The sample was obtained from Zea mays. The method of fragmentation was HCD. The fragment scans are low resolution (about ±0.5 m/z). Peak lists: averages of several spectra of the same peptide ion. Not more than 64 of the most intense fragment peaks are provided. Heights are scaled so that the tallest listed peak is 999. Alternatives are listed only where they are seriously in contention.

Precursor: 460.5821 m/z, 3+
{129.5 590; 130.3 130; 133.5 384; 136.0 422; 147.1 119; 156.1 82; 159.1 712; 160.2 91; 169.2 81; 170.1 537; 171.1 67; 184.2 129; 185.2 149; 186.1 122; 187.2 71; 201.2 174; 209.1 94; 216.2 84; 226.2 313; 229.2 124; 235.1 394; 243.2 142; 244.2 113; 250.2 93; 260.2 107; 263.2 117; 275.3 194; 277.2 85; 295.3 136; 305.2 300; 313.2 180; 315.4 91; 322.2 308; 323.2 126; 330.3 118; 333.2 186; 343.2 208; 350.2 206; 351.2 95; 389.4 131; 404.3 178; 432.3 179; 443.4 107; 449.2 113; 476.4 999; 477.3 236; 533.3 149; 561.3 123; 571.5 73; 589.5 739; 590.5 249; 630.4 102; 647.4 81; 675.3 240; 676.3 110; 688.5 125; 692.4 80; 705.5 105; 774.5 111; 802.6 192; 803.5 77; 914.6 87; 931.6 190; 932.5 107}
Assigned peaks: y1 = 147.1 | y2 = 275.3 | y3 = 389.4 | y4 = 476.4 | y5 = 589.5 | y5(2+) = 295.3 | y6 = 688.5 | y7 = 802.6 | y8 = 931.6 | b2 = 350.2 | b3 = 449.2 | b5 = 692.4 | y5-18 = 571.5 | a2 = 322.2 | Imm-Y = 136.0 | Imm-W = 159.1 | y4 13C = 477.3 | y5 13C = 590.5 | y7 13C = 803.5 | y8 13C = 932.5
Hits:
  WYVENVISNKK (99%)
PTMs: none; Cleavages seen: 9 of 10; Residues the ladder does not order: W1-Y2